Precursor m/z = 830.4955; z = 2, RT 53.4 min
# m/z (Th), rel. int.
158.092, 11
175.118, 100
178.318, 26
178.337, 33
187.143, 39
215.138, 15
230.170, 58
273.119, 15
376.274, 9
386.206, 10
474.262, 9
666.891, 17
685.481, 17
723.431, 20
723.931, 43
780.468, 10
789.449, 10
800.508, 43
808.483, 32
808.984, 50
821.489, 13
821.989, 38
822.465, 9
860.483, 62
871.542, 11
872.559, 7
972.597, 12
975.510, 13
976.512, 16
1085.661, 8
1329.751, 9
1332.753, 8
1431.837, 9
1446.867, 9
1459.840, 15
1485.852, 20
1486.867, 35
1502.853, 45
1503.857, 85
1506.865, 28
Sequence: TILK(+229.16)DATLTALDR (0.99)
Calculated mass: 1658.9770 Da
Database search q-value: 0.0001
Protein match: Trifunctional enzyme subunit alpha, mitochondrial (HADHA, P40939)
Residues: 387-399
Precursor neutral mass: 1658.976 Da
Identified fragments: {"y1-NH3": 158.09, "y1": 175.12, "a2": 187.14, "b2": 215.14, "cleaved tag": 230.17, "y2-NH3": 273.12, "y3-NH3": 386.21, "y4": 474.26, "y10++": 666.89, "b4": 685.48, "y11++": 723.43, "y7": 789.45, "b5": 800.51, "precursor-H2O++": 821.49, "precursor-NH3++": 821.99, "y8": 860.48, "b6": 871.54, "b7": 972.60, "y9": 975.51, "y9 M+1": 976.51, "b8": 1085.66, "y10": 1332.75, "b12": 1485.85, "b12 M+1": 1486.87}

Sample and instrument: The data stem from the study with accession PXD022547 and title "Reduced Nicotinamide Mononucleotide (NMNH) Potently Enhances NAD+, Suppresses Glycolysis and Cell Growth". In terms of species, the sample is from Homo sapiens. Digestion enzyme: trypsin. Recorded with HCD fragmentation (instrument: Orbitrap Fusion Lumos).